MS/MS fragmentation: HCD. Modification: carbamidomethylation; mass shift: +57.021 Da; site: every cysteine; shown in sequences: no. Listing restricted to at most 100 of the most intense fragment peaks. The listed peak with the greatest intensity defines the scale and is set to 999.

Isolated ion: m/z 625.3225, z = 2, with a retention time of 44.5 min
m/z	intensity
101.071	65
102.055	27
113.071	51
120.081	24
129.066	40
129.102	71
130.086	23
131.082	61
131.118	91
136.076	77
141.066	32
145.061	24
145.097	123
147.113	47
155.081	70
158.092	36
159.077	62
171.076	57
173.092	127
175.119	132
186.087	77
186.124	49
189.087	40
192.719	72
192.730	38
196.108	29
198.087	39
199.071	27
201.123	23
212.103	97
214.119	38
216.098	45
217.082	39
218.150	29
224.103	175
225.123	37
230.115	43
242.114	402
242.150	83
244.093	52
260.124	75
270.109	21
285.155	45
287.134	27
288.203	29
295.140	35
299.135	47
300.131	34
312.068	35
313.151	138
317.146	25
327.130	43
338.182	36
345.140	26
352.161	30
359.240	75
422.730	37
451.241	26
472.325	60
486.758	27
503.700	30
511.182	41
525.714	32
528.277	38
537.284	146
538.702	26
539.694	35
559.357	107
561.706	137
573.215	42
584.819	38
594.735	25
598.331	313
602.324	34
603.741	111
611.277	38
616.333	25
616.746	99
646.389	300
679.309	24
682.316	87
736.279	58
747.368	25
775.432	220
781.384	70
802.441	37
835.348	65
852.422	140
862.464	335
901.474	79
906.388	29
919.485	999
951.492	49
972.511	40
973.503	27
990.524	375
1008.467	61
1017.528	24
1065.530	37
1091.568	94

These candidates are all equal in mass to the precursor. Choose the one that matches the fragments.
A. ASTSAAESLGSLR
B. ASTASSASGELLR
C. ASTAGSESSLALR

Which one? C, ASTAGSESSLALR.

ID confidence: firm, 99%
Assignments: y(1) at 175.12, y(2) at 288.20, y(3) at 359.24, y(4) at 472.33, y(5) at 559.36, y(6) at 646.39, y(7) at 775.43, y(8) at 862.46, y(9) at 919.49, y(10) at 990.52, y(11) at 1091.57, b(2) at 159.08, b(3) at 260.12, y(1)-NH3 at 158.09, y(8)-H2O++ at 422.73, y(9)-H2O at 901.47, y(9)-H2O++ at 451.24, y(10)-H2O at 972.51, y(10)-NH3 at 973.50, y(10)-H2O++ at 486.76, y(11)-H2O++ at 537.28, b(2)-H2O at 141.07, b(3)-H2O at 242.11, b(4)-H2O at 313.15, a(2) at 131.08, int. AG-CO at 101.07, int. AG at 129.07, int. GS at 145.06, int. TA-CO at 145.10, int. TA-H2O at 155.08, int. ST-H2O at 171.08, int. TA at 173.09, int. ST at 189.09, int. AGS-H2O at 198.09, int. SE-H2O at 199.07, int. SL at 201.12, int. TAG-H2O at 212.10, int. AGS at 216.10, int. SE at 217.08, int. TAG at 230.12, int. STAG at 317.15, int. AGSE at 345.14, imm. E at 102.06